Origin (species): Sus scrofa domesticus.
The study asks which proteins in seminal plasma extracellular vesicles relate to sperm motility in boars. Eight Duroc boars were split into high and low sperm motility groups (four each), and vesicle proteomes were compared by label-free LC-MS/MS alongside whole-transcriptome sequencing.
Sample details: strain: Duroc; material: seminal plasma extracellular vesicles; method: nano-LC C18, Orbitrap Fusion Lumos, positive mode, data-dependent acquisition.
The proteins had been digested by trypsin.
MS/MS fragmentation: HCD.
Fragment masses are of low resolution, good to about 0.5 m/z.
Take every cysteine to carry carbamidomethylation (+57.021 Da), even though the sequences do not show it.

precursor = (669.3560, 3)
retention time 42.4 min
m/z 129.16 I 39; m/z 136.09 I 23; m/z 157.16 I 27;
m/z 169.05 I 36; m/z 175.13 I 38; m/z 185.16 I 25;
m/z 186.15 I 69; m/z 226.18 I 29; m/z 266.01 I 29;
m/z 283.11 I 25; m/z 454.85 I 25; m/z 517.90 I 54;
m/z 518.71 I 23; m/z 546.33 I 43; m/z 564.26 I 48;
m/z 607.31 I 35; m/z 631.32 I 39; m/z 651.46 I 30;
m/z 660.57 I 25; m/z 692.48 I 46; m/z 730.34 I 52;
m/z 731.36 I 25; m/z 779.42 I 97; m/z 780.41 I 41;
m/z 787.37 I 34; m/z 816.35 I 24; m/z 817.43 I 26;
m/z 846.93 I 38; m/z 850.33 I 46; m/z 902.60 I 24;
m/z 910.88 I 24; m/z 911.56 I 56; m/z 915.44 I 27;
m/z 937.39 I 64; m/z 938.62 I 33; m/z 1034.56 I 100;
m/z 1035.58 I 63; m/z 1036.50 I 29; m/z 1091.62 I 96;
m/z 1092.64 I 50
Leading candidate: GQPKQYNVGPSASQYLLR
Certainty: firm
Calculated monoisotopic mass: 2005.0381 Da
Matched intensity: 63%
Backbone bonds with an ion: 11 of 17
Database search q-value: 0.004
Order not fixed by the main ion series: G1-Q2, K4-N7, Y15-L17
Fragment assignments:
m/z 129.16 I 39 <unknown>; m/z 136.09 I 23 <Imm-Y>; m/z 157.16 I 27 <y1-H2O>;
m/z 169.05 I 36 <unknown>; m/z 175.13 I 38 <y1>; m/z 185.16 I 25 <unknown>;
m/z 186.15 I 69 <b2>; m/z 226.18 I 29 <unknown>; m/z 266.01 I 29 <b3-NH3>;
m/z 283.11 I 25 <b3>; m/z 454.85 I 25 <unknown>; m/z 517.90 I 54 <y9++>;
m/z 518.71 I 23 <unknown>; m/z 546.33 I 43 <y10++ or y4-H2O>; m/z 564.26 I 48 <y4>;
m/z 607.31 I 35 <unknown>; m/z 631.32 I 39 <unknown>; m/z 651.46 I 30 <unknown>;
m/z 660.57 I 25 <unknown>; m/z 692.48 I 46 <y5>; m/z 730.34 I 52 <unknown>;
m/z 731.36 I 25 <unknown>; m/z 779.42 I 97 <y6>; m/z 780.41 I 41 <y6 isotope>;
m/z 787.37 I 34 <unknown>; m/z 816.35 I 24 <b7>; m/z 817.43 I 26 <unknown>;
m/z 846.93 I 38 <unknown>; m/z 850.33 I 46 <y7>; m/z 902.60 I 24 <unknown>;
m/z 910.88 I 24 <y16++>; m/z 911.56 I 56 <unknown>; m/z 915.44 I 27 <b8>;
m/z 937.39 I 64 <y8>; m/z 938.62 I 33 <unknown>; m/z 1034.56 I 100 <y9>;
m/z 1035.58 I 63 <y9 isotope>; m/z 1036.50 I 29 <unknown>; m/z 1091.62 I 96 <y10>;
m/z 1092.64 I 50 <y10 isotope>